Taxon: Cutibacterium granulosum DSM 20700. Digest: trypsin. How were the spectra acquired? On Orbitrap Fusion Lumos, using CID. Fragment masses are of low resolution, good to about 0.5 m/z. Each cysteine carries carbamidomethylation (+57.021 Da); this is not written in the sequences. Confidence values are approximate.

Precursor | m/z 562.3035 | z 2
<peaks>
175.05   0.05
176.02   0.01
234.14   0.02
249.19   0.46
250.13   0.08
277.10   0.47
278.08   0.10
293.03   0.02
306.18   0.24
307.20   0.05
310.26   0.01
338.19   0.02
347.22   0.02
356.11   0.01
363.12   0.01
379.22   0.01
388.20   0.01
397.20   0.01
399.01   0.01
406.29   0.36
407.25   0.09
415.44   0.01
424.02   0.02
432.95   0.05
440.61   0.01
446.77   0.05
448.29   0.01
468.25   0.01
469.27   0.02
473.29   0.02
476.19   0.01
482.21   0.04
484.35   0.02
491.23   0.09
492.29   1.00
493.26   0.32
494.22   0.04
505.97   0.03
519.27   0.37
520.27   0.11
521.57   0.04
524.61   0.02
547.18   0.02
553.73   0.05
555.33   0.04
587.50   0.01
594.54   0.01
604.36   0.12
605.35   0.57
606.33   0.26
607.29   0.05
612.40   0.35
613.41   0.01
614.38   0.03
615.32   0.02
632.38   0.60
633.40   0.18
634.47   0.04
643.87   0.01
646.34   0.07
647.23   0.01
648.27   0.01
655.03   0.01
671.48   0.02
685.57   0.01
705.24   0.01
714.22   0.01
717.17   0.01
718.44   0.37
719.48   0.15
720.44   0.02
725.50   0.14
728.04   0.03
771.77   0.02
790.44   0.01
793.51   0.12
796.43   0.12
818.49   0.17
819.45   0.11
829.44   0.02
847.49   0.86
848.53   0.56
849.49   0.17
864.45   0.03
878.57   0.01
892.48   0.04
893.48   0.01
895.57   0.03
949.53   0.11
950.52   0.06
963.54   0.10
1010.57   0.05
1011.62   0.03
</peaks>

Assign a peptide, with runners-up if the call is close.
1) LYELIWMR (near certain)

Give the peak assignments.
175.05,y1
249.19,a2
277.10,b2
306.18,y2
406.29,b3
407.25,b3+i
492.29,y3
493.26,y3+i
505.97,y7^2
519.27,b4
520.27,b4+i
604.36,a5
605.35,y4
606.33,y4+i
614.38,b5-18
632.38,b5
633.40,b5+i
718.44,y5
719.48,y5+i
818.49,b6
819.45,b6+i
829.44,y6-18
847.49,y6
848.53,y6+i
949.53,b7
950.52,b7+i
1010.57,y7
1011.62,y7+i